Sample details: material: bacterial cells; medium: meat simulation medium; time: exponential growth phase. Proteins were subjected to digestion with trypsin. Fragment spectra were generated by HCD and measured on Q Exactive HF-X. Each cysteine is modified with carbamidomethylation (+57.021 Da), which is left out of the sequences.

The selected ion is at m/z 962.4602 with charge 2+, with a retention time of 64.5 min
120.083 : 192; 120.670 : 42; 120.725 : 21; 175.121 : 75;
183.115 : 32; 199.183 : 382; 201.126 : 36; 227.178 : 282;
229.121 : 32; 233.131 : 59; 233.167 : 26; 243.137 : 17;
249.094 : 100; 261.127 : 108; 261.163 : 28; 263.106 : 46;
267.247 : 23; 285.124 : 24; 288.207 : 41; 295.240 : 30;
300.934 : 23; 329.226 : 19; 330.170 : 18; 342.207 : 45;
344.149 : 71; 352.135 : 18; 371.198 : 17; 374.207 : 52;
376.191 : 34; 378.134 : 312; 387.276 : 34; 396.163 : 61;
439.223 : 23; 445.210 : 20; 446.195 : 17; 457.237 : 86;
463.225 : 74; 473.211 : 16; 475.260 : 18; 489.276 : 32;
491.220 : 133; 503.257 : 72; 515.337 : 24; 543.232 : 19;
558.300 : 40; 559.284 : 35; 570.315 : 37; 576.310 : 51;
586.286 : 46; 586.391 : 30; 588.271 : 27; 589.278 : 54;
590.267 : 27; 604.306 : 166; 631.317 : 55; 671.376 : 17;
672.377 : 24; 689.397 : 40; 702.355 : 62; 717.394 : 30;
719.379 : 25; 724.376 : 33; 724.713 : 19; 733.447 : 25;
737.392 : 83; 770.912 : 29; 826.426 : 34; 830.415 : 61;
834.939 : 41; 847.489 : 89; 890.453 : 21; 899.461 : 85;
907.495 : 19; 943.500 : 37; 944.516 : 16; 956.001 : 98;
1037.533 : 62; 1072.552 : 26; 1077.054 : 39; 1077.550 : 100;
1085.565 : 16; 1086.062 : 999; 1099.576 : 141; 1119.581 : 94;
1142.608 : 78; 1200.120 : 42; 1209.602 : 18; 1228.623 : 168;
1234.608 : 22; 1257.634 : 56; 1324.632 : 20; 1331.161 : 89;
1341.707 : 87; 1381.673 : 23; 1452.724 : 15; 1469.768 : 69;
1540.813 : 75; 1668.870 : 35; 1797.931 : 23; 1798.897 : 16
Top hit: M(+15.99)TFFFDPDGLPLELHE, high, 90%
PTMs: oxidation on M1
Molecular formula: C90H126N18O27S
Share of listed intensity explained: 10%
Bond coverage: 8 of 15
Residues whose order the peaks leave open: M1-T2, P7-D8, G9-L10, P11-L14, H15-E16
Ions assigned: F immonium (120.08), b2 (249.09), y10 (1119.58), y6 (737.39), b3 (396.16), y6-H2O (719.38), y2 (285.12), y12 (1381.67), y11 (1234.61), b4 (543.23), y8 (907.50)
Likely also present: LLFDDIPYLEQAQIEHDNFAQVLR (3+), giving y1 (175.12), b2 (227.18), y2 (288.21), y3 (387.28), b4 (489.28), y4 (515.34), b5 (604.31), b6 (717.39), y6 (733.45), y7 (847.49), y9 (1099.58), y10 (1228.62), y11 (1341.71), y12 (1469.77), y13 (1540.81), y14 (1668.87)